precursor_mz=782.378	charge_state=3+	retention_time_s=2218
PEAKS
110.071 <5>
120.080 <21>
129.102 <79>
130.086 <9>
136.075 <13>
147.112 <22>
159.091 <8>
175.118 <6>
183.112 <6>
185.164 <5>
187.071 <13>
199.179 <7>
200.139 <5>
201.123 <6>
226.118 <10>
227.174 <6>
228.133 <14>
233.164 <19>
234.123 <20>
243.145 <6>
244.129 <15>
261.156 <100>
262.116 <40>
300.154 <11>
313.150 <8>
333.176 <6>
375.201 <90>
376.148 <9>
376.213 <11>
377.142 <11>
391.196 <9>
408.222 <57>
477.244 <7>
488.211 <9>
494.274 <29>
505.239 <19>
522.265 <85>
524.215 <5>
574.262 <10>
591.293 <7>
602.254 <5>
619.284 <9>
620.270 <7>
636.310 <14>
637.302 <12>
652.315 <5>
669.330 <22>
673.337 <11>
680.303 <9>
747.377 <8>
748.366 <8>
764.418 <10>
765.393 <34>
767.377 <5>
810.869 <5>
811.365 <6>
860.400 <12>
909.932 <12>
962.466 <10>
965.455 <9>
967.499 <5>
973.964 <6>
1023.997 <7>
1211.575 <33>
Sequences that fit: {"EGIVQVVC(cam)DPDRPEVFATADK": 0.90}
Modifications: carbamidomethylation on C8
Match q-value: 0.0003
Neutral mass: 2344.112 Da
Order taken from the database: E1-G2, C8-D9, P10-T18, A19-D20
Assignments: 120.08 [immonium F] | 129.10 [y1-18] | 130.09 [y1-17] | 147.11 [y1] | 187.07 [b2] | 244.13 [y2-18] | 300.15 [b3] | 333.18 [y3] | 673.34 [y12^2] | 810.87 [y14^2] | 811.37 [y14^2 iso1] | 860.40 [y15^2] | 909.93 [y16^2] | 965.46 [y17-17^2] | 973.96 [y17^2]

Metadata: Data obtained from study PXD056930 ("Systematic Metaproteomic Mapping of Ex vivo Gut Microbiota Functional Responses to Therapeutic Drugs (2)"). Conditions of this sample: organism: human gut metagenome; material: feces (ex vivo cultured gut microbiota). The sample was digested using trypsin. These are HCD spectra acquired on Orbitrap Exploris 480.